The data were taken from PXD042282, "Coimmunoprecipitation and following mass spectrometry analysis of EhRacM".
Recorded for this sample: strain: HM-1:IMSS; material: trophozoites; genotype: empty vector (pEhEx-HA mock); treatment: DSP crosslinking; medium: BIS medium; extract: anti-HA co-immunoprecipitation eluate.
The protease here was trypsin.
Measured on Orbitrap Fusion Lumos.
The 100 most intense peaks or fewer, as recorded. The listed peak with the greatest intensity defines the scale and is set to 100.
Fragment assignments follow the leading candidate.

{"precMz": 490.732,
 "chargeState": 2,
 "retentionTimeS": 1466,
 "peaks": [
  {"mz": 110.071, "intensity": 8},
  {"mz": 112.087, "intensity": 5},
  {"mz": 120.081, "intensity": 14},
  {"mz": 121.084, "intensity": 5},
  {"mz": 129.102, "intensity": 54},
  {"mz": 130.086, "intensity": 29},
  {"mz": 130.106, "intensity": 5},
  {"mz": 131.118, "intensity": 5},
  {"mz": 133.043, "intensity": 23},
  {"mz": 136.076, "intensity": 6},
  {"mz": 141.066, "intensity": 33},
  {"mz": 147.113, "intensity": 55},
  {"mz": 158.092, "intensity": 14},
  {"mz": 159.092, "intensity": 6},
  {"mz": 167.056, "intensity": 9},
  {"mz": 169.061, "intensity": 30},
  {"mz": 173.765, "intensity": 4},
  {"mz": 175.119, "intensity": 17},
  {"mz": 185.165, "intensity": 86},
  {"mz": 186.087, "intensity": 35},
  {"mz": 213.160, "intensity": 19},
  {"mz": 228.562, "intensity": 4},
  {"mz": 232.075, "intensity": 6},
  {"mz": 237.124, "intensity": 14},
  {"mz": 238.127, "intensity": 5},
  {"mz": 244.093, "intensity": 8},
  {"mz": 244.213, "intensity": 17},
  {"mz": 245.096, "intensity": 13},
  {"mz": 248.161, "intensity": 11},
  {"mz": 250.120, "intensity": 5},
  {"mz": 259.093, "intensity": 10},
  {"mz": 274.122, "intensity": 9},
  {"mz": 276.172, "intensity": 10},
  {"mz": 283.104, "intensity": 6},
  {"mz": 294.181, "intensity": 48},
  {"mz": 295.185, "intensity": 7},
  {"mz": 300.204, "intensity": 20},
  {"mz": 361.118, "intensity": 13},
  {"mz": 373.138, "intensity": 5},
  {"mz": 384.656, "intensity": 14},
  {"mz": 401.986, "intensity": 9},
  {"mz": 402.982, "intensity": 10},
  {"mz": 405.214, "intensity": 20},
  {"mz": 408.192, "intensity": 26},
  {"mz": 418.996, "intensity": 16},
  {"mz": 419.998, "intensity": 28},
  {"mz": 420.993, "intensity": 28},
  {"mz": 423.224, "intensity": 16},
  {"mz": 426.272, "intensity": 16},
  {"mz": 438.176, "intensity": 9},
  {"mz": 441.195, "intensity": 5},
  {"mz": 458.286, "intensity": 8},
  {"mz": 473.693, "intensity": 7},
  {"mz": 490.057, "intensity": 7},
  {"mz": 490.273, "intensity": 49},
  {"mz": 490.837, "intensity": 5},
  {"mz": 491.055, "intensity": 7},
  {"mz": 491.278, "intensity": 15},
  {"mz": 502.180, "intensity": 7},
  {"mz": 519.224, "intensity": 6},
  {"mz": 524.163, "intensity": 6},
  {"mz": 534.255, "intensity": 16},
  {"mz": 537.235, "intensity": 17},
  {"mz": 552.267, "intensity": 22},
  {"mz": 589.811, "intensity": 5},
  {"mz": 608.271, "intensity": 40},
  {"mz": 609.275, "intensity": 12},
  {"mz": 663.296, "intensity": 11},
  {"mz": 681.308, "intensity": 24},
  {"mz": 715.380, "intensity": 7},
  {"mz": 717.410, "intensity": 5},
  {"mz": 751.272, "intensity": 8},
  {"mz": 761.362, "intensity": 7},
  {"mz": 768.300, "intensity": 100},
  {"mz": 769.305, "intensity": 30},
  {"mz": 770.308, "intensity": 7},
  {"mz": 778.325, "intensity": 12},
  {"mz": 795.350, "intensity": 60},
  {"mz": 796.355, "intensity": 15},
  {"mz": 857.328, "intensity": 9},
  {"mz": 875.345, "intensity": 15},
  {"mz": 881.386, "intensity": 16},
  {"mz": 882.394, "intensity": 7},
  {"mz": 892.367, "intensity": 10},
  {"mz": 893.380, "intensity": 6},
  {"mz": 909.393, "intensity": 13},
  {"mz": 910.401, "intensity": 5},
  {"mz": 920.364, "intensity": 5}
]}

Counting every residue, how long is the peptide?
The peptide has 8 residues.

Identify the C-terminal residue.
It is lysine (K).

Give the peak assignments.
147.113 = y1 | 248.161 = y2 | 408.192 = y3 | 537.235 = y4 | 608.271 = y5 | 768.300 = y6 | 384.656 = y6^2 | 881.386 = y7 | 441.195 = y7^2 | 213.160 = b2 | 129.102 = y1-H2O | 130.086 = y1-NH3 | 519.224 = y4-H2O | 751.272 = y6-NH3 | 185.165 = a2 | 361.118 = int. C[+57.0215]AE | 133.043 = imm C(cam) | 130.106 = y1-H2O 13C | 609.275 = y5 13C | 769.305 = y6 13C | 770.308 = y6 13C2 | 882.394 = y7 13C

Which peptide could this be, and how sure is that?
VLC[+57.0215]AEC[+57.0215]TK
Confidence in the match: high

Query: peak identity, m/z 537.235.
You are looking at y4 at m/z 537.235, which corresponds to the last 4 residues (ECTK), charge 1+.